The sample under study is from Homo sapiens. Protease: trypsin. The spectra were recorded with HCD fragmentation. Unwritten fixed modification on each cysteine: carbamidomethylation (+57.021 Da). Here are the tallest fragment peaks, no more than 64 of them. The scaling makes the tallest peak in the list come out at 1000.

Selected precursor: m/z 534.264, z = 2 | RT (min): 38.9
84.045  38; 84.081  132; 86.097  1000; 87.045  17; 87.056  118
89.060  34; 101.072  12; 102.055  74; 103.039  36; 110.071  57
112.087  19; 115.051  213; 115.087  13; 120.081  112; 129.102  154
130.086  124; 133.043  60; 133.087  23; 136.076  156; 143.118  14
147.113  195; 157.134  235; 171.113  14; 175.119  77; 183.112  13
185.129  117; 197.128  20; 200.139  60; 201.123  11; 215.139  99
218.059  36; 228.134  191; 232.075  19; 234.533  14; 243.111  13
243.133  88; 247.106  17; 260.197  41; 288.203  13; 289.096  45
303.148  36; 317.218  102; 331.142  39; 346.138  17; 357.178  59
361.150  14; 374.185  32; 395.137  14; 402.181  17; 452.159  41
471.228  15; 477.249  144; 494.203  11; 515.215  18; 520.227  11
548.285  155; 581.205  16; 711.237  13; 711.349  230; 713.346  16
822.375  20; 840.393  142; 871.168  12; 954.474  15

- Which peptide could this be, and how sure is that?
  [+43.0058]-ALEYACGIK
Estimated confidence: 0.99

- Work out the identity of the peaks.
  147.113 -> y1, 260.197 -> y2, 317.218 -> y3, 477.249 -> y4, 548.285 -> y5, 711.349 -> y6, 840.393 -> y7, 115.051 -> b1, 228.134 -> b2, 357.178 -> b3, 129.102 -> y1-H2O, 130.086 -> y1-NH3, 822.375 -> y7-H2O, 87.056 -> a1, 200.139 -> a2, 143.118 -> GI-CO internal, 171.113 -> GI internal, 215.139 -> LE-CO internal, 218.059 -> CG internal, 232.075 -> AC internal, 243.133 -> LE internal, 289.096 -> ACG internal, 331.142 -> CGI internal, 395.137 -> YAC internal, 402.181 -> ACGI internal, 452.159 -> YACG internal, 84.045 -> imm(E-H2O), 84.081 -> imm(K-NH3), 86.097 -> imm(L/I), 102.055 -> imm(E), 133.043 -> imm(C(cam)), 136.076 -> imm(Y)

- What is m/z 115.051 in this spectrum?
  The identity of the m/z 115.051 peak is b1: the first residue (A), charge 1+.

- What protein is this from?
  Phospholysine phosphohistidine inorganic pyrophosphate phosphatase (LHPP, Q9H008), residues 175 to 183.

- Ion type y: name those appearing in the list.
  y1, y2, y3, y4, y5, y6 and y7.